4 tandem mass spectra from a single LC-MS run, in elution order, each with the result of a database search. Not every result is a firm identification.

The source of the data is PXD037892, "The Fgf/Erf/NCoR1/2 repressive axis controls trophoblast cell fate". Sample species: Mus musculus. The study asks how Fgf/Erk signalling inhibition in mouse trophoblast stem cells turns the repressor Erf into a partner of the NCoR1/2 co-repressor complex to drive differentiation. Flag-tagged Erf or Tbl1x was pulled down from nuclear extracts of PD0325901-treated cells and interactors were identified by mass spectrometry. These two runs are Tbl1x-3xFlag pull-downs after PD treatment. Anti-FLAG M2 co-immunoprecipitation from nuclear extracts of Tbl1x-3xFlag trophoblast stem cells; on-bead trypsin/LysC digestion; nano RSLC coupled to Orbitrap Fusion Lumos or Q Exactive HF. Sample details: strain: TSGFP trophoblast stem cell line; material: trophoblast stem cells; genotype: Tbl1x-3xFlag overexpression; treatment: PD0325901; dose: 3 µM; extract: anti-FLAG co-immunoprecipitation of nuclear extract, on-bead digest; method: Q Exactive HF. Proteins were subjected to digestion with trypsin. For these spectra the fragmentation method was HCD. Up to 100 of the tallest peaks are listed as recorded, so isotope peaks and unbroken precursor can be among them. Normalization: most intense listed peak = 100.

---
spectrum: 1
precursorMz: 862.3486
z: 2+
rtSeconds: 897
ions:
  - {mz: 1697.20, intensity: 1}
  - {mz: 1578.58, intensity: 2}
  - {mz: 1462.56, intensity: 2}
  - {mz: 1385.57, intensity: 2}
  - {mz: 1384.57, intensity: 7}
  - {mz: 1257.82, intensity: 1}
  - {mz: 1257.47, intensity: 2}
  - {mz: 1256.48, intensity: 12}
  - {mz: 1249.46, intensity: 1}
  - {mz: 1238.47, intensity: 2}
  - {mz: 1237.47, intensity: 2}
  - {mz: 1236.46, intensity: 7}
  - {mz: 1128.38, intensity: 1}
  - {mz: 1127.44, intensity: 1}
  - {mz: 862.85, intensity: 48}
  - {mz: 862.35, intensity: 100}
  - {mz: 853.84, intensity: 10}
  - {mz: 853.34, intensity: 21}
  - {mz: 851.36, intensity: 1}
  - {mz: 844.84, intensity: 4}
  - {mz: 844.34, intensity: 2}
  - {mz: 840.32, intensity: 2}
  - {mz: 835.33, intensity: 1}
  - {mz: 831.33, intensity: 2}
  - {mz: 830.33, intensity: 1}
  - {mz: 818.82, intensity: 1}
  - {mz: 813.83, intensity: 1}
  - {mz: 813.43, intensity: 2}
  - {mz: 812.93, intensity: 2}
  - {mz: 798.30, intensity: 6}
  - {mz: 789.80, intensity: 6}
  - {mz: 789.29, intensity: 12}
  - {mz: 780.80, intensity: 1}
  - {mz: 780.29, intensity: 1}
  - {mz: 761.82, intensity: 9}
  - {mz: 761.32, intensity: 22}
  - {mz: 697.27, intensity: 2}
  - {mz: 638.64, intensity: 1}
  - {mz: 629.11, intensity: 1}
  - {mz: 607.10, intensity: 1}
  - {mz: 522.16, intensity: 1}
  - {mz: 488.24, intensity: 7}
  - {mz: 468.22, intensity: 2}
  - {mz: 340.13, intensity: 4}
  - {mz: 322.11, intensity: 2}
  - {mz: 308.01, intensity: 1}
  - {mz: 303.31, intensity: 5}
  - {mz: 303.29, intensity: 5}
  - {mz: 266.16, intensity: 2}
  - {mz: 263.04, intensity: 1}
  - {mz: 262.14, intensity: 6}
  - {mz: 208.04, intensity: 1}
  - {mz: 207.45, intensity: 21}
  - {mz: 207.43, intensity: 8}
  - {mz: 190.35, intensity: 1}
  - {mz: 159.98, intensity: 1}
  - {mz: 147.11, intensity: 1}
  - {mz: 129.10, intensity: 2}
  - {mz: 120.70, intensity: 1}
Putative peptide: SDHKEETEEEPEDK with a sodium ion in place of a proton (+21.982 Da); the site is not settled - 90%
Peak identities: [(129.10, "y1-H2O+"), (147.11, "y1+"), (262.14, "y2+"), (266.16, "internal HK"), (322.11, "b3-H2O+"), (340.13, "b3+"), (468.22, "b4+"), (488.24, "y4+"), (761.32, "y12++"), (761.82, "y12++ isotope"), (780.29, "b13-H2O++"), (789.29, "b13++"), (789.80, "b13++ isotope"), (831.33, "b7-H2O+"), (853.34, "prec-H2O++"), (853.84, "prec-H2O++ isotope"), (862.35, "prec++"), (862.85, "prec++ isotope"), (1127.44, "y9+"), (1236.46, "b10+"), (1237.47, "b10+ isotope"), (1238.47, "y10-H2O+"), (1256.48, "y10+"), (1384.57, "y11+"), (1385.57, "y11+ isotope"), (1462.56, "b12+")]

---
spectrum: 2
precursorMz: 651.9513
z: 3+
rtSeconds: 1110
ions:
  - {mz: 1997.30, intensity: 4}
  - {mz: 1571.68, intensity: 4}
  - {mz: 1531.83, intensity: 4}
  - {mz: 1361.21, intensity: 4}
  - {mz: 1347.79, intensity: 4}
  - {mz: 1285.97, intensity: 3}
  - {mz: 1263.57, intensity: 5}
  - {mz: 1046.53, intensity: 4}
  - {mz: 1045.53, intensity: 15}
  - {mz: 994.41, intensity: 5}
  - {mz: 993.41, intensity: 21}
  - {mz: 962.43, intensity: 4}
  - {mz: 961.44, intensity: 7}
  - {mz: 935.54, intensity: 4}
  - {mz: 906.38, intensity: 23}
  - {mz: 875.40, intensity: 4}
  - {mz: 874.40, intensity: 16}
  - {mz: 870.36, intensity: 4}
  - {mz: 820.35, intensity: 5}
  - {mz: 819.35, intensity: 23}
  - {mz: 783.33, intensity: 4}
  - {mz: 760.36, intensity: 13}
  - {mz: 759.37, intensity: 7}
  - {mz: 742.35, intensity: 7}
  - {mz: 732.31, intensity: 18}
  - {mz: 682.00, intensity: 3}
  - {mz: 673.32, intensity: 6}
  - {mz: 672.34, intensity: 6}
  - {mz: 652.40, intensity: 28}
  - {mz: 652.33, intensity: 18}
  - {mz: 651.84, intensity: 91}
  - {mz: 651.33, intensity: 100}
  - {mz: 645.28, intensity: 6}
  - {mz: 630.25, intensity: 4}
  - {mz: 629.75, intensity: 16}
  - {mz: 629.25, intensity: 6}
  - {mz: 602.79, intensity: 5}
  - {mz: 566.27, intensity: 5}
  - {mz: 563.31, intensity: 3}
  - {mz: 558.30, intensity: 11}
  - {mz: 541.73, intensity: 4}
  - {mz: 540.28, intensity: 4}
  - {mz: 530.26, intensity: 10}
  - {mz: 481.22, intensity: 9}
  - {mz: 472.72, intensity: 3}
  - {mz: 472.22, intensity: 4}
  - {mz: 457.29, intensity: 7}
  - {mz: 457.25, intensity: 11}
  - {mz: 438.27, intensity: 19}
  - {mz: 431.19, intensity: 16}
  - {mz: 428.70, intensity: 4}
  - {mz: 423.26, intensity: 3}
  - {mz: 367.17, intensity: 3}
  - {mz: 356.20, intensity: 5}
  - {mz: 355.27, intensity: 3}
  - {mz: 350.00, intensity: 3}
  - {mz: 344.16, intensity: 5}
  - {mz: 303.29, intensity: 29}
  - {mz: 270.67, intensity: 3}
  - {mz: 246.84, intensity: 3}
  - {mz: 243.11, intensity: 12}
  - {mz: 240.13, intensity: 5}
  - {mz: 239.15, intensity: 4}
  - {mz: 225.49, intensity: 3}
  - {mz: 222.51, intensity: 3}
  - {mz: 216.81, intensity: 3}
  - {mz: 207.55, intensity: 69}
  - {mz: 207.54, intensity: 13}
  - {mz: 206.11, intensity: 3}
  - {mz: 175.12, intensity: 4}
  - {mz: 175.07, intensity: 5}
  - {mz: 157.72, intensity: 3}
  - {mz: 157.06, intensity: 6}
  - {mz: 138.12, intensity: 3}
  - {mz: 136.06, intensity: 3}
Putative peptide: RAQTTN[+0.9840]SNSSSSSDVSTHS - 90%; or RAQTTNSN[+0.9840]SSSSSDVSTHS - 5%
Positional isomers that this scan does not fully resolve.
Peak identities for the leading candidate: [(157.06, "internal SS-H2O"), (175.07, "internal SS"), (243.11, "y2+"), (344.16, "y3+"), (356.20, "b3+"), (428.70, "b8-H2O++"), (431.19, "y4+"), (457.25, "b4+"), (472.22, "b9-H2O++"), (472.72, "b9-H2O++ isotope"), (481.22, "b9++"), (530.26, "y5+"), (540.28, "b5-H2O+"), (558.30, "b5+"), (645.28, "y6+"), (673.32, "b6+"), (732.31, "y7+"), (742.35, "b7-H2O+"), (760.36, "b7+"), (819.35, "y8+"), (820.35, "y8+ isotope"), (874.40, "b8+"), (875.40, "b8+ isotope"), (906.38, "y9+"), (961.44, "b9+"), (962.43, "b9+ isotope"), (993.41, "y10+"), (994.41, "y10+ isotope")]

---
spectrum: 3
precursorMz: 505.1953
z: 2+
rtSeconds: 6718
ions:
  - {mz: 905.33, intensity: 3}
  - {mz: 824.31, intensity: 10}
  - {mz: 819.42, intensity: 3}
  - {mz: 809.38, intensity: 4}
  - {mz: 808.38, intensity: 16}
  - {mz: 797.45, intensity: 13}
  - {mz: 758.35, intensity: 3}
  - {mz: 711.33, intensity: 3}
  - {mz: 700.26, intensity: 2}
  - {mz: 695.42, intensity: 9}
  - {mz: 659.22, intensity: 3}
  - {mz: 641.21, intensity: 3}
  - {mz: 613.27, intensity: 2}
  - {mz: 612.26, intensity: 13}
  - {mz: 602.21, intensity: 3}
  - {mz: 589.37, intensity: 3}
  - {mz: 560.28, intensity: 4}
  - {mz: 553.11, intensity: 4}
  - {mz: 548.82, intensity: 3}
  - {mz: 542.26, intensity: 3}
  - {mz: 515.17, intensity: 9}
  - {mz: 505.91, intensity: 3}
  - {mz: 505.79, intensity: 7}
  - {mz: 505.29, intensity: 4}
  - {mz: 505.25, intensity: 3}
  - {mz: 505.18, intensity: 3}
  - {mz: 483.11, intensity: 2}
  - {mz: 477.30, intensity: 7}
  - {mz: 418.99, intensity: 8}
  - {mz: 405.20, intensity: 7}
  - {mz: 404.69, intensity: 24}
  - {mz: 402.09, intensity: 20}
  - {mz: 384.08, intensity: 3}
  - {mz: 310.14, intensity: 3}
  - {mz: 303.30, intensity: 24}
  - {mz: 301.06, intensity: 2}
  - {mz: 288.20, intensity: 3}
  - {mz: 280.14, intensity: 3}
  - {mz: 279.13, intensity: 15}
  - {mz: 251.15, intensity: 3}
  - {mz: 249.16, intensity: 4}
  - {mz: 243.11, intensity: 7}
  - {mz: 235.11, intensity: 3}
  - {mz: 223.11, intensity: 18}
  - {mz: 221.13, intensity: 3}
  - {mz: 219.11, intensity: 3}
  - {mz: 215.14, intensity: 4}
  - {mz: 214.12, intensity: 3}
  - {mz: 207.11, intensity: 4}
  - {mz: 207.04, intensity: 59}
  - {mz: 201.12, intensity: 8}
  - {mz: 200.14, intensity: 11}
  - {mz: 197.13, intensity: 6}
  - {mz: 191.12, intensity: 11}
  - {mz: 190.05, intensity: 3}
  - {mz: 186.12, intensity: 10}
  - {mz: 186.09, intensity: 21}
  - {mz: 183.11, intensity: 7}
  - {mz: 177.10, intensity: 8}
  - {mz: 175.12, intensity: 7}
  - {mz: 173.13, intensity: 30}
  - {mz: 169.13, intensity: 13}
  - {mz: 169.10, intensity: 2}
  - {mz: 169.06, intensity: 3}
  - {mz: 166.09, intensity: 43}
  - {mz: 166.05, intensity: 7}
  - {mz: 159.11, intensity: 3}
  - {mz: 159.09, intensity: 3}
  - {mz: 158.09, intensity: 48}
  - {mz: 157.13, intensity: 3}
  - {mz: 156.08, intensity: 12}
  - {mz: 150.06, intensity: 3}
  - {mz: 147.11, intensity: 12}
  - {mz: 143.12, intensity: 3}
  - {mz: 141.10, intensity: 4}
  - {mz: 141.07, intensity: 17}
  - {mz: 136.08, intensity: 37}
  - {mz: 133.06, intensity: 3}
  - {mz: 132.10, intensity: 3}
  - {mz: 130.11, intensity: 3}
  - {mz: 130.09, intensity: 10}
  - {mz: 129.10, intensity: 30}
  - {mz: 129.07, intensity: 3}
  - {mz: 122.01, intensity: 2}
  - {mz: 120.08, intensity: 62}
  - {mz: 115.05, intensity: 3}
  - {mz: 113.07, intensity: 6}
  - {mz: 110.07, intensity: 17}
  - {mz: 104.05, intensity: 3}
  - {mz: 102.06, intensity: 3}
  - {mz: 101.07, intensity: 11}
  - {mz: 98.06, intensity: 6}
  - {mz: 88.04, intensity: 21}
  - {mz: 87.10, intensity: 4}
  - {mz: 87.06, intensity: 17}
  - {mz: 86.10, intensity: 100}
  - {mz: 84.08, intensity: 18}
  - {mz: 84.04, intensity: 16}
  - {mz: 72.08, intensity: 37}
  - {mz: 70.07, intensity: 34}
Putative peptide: NAC[+45.9877]DHLSGF - 70%
Peak identities: [(86.10, "Imm-L/I"), (87.06, "a1+"), (87.10, "Imm-L/I isotope"), (88.04, "Imm-D"), (110.07, "Imm-H"), (120.08, "Imm-F"), (158.09, "a2+"), (166.09, "y1+"), (169.06, "b2-NH3+"), (186.09, "b2+"), (223.11, "y2+"), (310.14, "y3+"), (402.09, "internal C[+45.9877]DH"), (515.17, "internal C[+45.9877]DHL"), (560.28, "y5+"), (700.26, "b6+"), (824.31, "y7+")]

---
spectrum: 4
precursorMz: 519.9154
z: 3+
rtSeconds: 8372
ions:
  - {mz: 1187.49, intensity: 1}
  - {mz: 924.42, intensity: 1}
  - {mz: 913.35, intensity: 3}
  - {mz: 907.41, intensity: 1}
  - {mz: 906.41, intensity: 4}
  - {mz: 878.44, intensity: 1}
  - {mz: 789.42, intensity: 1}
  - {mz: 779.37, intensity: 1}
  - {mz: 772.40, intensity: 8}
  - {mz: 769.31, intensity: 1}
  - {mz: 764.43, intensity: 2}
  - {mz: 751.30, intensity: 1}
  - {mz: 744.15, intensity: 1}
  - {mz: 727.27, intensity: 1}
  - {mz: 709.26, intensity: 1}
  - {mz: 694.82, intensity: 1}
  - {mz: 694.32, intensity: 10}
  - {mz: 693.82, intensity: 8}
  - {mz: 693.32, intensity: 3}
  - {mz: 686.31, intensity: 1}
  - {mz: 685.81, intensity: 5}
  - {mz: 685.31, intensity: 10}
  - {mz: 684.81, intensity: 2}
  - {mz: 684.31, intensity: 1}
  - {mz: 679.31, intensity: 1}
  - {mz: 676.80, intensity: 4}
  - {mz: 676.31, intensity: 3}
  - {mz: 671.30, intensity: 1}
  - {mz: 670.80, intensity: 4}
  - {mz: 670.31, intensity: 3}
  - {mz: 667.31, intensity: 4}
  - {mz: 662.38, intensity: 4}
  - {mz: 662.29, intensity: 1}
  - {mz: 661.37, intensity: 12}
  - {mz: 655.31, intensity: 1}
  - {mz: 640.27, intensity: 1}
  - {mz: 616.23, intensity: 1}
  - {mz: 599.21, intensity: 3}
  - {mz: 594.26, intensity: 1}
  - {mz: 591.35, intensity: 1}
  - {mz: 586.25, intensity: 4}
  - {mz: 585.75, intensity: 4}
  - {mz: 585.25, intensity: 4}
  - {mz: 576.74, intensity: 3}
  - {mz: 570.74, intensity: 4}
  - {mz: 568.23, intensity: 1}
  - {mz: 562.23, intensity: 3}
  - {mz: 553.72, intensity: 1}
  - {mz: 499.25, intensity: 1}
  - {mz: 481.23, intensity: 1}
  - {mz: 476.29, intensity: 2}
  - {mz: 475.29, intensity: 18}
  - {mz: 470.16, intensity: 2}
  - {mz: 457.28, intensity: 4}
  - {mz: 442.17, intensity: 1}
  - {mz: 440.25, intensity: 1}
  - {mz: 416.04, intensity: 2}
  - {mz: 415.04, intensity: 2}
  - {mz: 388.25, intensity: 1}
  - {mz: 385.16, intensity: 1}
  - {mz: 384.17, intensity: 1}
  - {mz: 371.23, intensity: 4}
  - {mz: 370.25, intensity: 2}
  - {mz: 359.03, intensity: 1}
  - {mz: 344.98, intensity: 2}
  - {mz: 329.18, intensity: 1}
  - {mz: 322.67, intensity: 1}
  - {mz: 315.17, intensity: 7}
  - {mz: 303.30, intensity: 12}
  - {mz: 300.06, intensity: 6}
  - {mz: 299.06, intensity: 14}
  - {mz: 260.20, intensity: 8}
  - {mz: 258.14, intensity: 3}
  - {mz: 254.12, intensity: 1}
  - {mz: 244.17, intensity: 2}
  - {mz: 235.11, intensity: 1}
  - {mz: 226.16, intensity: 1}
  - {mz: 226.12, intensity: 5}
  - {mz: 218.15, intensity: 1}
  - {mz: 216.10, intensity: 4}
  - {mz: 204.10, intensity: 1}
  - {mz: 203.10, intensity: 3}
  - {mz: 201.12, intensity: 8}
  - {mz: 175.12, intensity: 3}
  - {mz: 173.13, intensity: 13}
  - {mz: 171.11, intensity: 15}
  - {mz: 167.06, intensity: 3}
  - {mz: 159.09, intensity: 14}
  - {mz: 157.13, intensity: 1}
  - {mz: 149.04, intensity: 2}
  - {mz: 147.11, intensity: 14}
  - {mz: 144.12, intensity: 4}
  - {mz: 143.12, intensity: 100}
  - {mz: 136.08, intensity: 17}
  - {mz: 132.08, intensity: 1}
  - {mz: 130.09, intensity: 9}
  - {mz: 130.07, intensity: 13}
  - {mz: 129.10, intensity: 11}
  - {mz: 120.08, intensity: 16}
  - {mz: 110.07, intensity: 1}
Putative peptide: GISLNMEQWSQLK + an aluminium ion in place of three protons (+23.958 Da) (site open) - 90%
Peak identities: [(129.10, "y1-H2O+"), (130.09, "y1-NH3+"), (143.12, "a2+"), (144.12, "a2+ isotope"), (147.11, "y1+"), (159.09, "Imm-W"), (171.11, "b2+"), (173.13, "internal IS-CO"), (201.12, "internal IS"), (216.10, "internal SQ"), (258.14, "b3+"), (260.20, "y2+"), (315.17, "internal SLN"), (322.67, "y5-NH3++"), (329.18, "internal SQL"), (370.25, "y3-H2O+"), (371.23, "b4+"), (388.25, "y3+"), (457.28, "y4-H2O+"), (475.29, "y4+"), (476.29, "y4+ isotope"), (585.25, "y9-H2O++"), (585.75, "y9-NH3++"), (586.25, "y9-NH3++ isotope"), (594.26, "y9++"), (661.37, "y5+"), (662.38, "y5+ isotope"), (685.31, "y11-H2O++"), (685.81, "y11-H2O++ isotope"), (686.31, "y11-H2O++ 2nd isotope"), (694.32, "y11++"), (694.82, "y11++ isotope"), (751.30, "b7-H2O+"), (769.31, "b7+"), (772.40, "y6-NH3+"), (779.37, "prec++"), (789.42, "y6+"), (924.42, "y7-H2O+")]